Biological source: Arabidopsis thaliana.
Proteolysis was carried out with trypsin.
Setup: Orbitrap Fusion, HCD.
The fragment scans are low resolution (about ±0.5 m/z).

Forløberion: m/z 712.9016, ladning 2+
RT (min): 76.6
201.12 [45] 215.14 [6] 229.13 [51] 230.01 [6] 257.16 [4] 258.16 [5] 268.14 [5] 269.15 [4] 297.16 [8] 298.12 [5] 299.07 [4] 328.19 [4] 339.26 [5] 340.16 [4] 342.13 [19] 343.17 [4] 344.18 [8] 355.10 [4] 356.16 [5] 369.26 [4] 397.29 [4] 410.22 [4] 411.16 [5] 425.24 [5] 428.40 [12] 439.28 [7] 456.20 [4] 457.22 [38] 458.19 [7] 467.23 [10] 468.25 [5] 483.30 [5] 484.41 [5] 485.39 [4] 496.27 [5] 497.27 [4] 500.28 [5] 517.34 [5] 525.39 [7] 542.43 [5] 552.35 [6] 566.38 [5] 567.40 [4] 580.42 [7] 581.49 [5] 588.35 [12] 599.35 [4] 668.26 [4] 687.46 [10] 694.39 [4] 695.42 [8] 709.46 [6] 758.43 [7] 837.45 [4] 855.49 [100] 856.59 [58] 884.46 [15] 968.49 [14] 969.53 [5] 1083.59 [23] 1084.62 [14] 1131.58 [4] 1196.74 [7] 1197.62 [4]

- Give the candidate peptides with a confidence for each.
  DLLDLPAVAQLEK 0.99

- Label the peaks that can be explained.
  855.49 [y8], 856.59 [y8 13C], 229.13 [b2], 201.12 [a2], 457.22 [b4], 1083.59 [y10], 342.13 [b3], 1084.62 [y10 13C], 968.49 [y9], 428.40 [y8++], 588.35 [y5], 687.46 [y6], 344.18 [y6++], 458.19 [b4 13C], 758.43 [y7], 439.28 [b4-H2O], 1196.74 [y11], 552.35 [b5-H2O], 517.34 [y4], 969.53 [y9 13C], 258.16 [y2-H2O], 500.28 [y4-NH3], 1197.62 [y11 13C], 1131.58 [b11-H2O]

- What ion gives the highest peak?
  You are looking at y8 at m/z 855.49, which corresponds to the last 8 residues (PAVAQLEK), charge 1+.

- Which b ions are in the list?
  b2, b3 and b4.

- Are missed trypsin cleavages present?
  No missed cleavages.

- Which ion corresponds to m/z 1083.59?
  m/z 1083.59 is identified as y10, representing the last 10 residues (DLPAVAQLEK), charge 1+.